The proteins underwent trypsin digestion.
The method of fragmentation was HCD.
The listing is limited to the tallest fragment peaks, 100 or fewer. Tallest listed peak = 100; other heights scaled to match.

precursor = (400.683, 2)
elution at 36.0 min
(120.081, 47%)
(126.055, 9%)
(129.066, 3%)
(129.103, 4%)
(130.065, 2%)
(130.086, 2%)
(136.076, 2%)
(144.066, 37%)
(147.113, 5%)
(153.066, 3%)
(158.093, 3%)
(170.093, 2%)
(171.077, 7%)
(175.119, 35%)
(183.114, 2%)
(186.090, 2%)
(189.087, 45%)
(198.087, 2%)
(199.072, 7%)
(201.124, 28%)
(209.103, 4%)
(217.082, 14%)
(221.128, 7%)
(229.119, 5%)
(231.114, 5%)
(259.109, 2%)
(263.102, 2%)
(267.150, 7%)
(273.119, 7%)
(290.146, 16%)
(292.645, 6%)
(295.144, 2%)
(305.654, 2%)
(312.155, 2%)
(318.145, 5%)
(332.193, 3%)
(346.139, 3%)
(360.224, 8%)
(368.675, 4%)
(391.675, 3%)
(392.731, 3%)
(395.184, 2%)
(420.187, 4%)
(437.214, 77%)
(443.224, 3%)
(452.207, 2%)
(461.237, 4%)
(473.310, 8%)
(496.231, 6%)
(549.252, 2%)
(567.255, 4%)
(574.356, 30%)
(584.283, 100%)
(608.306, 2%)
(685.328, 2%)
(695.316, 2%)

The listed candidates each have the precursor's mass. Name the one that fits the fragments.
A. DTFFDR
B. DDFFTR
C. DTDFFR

Pick A, DTFFDR. Ion matches (b and y): 7 for A, 2 for B and 5 for C.

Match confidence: 99%
Fragment matches:
- Imm-F, 120.08
- y1-NH3+, 158.09
- y1+, 175.12
- a2+, 189.09
- b2-H2O+, 199.07
- b2+, 217.08
- internal-FD, 263.10
- internal-FF-CO, 267.15
- y2-NH3+, 273.12
- y2+, 290.15
- y4++, 292.65
- internal-FF, 295.14
- b3-H2O+, 346.14
- prec-H2O++, 391.68
- y3-NH3+, 420.19
- y3+, 437.21
- y4-NH3+, 567.26
- y4+, 584.28
- y5+, 685.33